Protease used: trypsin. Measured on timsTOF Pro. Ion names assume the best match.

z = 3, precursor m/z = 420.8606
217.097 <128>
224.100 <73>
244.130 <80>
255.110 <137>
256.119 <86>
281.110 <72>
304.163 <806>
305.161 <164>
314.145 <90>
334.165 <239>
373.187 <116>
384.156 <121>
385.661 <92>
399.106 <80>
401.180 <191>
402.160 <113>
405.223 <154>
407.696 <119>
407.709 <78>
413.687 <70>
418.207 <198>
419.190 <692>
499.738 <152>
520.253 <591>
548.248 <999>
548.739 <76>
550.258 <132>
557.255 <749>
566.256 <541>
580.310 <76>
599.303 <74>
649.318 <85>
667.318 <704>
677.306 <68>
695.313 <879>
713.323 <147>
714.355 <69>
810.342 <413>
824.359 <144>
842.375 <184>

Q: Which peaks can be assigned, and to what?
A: 304.163 [y2], 401.180 [y3-H2O], 402.160 [y3-NH3], 419.190 [y3], 499.738 [y7^2+], 520.253 [a4], 548.248 [b4], 548.739 [y8-NH3^2+], 557.255 [y8^2+], 566.256 [y4], 667.318 [a5], 677.306 [b5-H2O], 695.313 [b5], 713.323 [y5], 824.359 [b6-H2O], 842.375 [b6]

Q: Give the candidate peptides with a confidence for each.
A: FDREFFDER
Est. probability: 99%